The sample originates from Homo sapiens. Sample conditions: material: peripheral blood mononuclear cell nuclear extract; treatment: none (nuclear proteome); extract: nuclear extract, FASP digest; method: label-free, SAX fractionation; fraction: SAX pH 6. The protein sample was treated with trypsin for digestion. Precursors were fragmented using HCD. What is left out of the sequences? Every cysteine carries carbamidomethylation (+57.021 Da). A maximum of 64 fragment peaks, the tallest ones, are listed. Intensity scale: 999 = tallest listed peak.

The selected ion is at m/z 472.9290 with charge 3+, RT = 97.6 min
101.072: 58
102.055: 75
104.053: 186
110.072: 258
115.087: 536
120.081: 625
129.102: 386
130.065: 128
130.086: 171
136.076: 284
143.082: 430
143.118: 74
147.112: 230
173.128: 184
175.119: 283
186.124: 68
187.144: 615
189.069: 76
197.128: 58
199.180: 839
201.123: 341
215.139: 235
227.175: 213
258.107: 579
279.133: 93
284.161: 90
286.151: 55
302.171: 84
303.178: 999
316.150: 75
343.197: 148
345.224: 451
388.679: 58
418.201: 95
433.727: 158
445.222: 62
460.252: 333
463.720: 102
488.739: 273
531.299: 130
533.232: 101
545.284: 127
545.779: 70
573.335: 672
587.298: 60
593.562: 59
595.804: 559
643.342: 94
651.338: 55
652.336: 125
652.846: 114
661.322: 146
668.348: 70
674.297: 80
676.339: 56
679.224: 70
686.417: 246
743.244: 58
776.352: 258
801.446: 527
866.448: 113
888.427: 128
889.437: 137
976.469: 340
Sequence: LLTLSLDKDDQR
Estimated probability: 99%
PTMs: none; Elemental formula: C60H105N17O22; Calculated mass: 1415.7620 Da; Error: +2.2 ppm; Share of listed intensity explained: 34%; Source protein: Phosphoinositide 3-kinase regulatory subunit 6 (PIK3R6, Q5UE93); Protein positions: 685-696; Observed mass: 1415.765 Da; Residues the ladder does not order: none
Annotation:
101.072: 58 (immonium Q)
102.055: 75 (?)
104.053: 186 (?)
110.072: 258 (?)
115.087: 536 (?)
120.081: 625 (?)
129.102: 386 (?)
130.065: 128 (?)
130.086: 171 (?)
136.076: 284 (?)
143.082: 430 (?)
143.118: 74 (?)
147.112: 230 (?)
173.128: 184 (?)
175.119: 283 (y1)
186.124: 68 (?)
187.144: 615 (?)
189.069: 76 (?)
197.128: 58 (?)
199.180: 839 (a2)
201.123: 341 (?)
215.139: 235 (?)
227.175: 213 (b2)
258.107: 579 (?)
279.133: 93 (?)
284.161: 90 (internal TLS-H2O)
286.151: 55 (y2-NH3)
302.171: 84 (internal TLS)
303.178: 999 (y2)
316.150: 75 (internal SLD)
343.197: 148 (?)
345.224: 451 (?)
388.679: 58 (y6^2+)
418.201: 95 (y3)
433.727: 158 (?)
445.222: 62 (y7^2+)
460.252: 333 (?)
463.720: 102 (?)
488.739: 273 (y8^2+)
531.299: 130 (?)
533.232: 101 (y4)
545.284: 127 (y9^2+)
545.779: 70 (?)
573.335: 672 (?)
587.298: 60 (?)
593.562: 59 (?)
595.804: 559 (y10^2+)
643.342: 94 (y11-H2O^2+)
651.338: 55 (?)
652.336: 125 (?)
652.846: 114 (?)
661.322: 146 (y5)
668.348: 70 (?)
674.297: 80 (?)
676.339: 56 (?)
679.224: 70 (?)
686.417: 246 (?)
743.244: 58 (?)
776.352: 258 (y6)
801.446: 527 (?)
866.448: 113 (?)
888.427: 128 (?)
889.437: 137 (y7)
976.469: 340 (y8)